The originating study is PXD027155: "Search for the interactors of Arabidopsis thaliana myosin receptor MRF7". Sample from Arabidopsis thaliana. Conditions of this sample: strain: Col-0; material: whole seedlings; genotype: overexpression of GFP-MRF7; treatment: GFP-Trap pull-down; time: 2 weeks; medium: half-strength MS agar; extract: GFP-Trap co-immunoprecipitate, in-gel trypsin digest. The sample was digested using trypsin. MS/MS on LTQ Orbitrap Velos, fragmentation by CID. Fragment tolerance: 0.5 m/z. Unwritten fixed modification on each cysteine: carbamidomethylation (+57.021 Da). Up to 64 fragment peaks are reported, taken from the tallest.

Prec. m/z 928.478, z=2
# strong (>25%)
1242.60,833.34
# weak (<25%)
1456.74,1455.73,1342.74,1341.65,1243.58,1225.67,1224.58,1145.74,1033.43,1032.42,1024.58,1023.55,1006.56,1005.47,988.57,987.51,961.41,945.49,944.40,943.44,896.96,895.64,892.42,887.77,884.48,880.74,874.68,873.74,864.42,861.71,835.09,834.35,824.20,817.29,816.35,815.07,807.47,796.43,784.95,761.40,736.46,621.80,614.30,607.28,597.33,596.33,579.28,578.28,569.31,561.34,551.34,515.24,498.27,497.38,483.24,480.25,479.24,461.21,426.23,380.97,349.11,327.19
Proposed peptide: STVLNVPIAQPENGSSDK [99%]
Mods: none
Calculated monoisotopic mass: 1854.9323 Da
Matched intensity: 77%
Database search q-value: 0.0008
Precursor neutral mass: 1854.941 Da
Specificity: one end was not made by the enzyme
Peak annotations: 596.33 is b(6)-H2O, 597.33 is b(6)-NH3, 607.28 is y(6), 614.30 is b(6), 621.80 is y(12)^2, 833.34 is y(8), 834.35 is y(8) 13C, 895.64 is b(9), 944.40 is y(9)-NH3, 945.49 is y(9)-NH3 13C, 961.41 is y(9), 1006.56 is b(10)-NH3, 1023.55 is b(10), 1024.58 is b(10) 13C, 1032.42 is y(10), 1033.43 is y(10) 13C, 1224.58 is y(12)-H2O, 1225.67 is y(12)-NH3, 1242.60 is y(12), 1243.58 is y(12) 13C, 1341.65 is y(13), 1342.74 is y(13) 13C, 1455.73 is y(14), 1456.74 is y(14) 13C